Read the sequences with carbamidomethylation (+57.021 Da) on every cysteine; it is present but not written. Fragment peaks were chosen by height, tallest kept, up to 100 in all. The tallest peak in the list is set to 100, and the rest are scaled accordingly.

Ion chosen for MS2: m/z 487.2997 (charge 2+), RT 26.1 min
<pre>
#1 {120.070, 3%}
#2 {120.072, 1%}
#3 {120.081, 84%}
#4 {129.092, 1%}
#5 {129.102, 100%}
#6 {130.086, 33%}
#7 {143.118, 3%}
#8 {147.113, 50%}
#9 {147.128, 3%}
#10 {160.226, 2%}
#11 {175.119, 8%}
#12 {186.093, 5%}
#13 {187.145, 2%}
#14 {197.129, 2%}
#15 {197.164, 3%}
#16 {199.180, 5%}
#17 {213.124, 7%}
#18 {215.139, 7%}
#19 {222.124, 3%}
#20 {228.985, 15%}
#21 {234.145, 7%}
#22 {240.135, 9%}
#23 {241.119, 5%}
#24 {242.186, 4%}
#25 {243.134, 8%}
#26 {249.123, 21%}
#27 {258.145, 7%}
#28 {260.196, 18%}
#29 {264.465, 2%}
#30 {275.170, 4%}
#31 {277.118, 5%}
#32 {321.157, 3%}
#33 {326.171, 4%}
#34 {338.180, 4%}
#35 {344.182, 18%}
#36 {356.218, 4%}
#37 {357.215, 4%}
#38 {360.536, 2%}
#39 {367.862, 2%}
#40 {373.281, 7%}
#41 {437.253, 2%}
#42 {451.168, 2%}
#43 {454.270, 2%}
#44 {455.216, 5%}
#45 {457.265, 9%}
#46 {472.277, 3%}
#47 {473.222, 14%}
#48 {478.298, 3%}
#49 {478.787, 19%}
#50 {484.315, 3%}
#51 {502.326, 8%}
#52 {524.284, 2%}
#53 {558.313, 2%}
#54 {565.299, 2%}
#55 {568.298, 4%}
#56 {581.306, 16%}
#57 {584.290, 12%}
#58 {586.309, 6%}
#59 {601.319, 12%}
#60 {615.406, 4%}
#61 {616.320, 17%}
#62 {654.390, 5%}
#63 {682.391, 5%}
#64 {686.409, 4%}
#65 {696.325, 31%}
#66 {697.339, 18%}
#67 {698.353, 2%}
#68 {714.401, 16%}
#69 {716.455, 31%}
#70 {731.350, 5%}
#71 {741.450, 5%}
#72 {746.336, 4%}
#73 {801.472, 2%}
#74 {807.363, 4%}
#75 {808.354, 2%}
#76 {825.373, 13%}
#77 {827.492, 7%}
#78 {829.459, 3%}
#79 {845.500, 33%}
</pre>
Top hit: KETIEIIK (99%)
Theoretical neutral mass: 972.5855 Da
Mass error: -0.7 ppm
Matched intensity: 54%
Precursor neutral mass: 972.585 Da
Explained peaks:
mz,ion
147.113,y1
260.196,y2
373.281,y3
502.326,y4
615.406,y5
716.455,y6
845.500,y7
258.145,b2
472.277,b4
601.319,b5
714.401,b6
827.492,b7
129.102,y1-H2O
130.086,y1-NH3
242.186,y2-H2O
484.315,y4-H2O
240.135,b2-H2O
241.119,b2-NH3
454.270,b4-H2O
584.290,b5-NH3
686.409,a6
478.298,precursor-H2O++
478.787,precursor-NH3++
326.171,int ETI-H2O
344.182,int ETI
356.218,int IEI
457.265,int TIEI
473.222,int ETIE
Likely co-fragmented peptide: FEDGSVYR (2+, m/z 486.72): y1 175.119, b2 277.118, y2 338.180, y3 437.253, y4 524.284, y5 581.306, y7 825.373

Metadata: Conditions of this sample: organism: Metallosphaera javensis; material: whole cells; treatment: none (host monoculture). Digestion enzyme: trypsin. Instrument and fragmentation method: Orbitrap Exploris 480, HCD.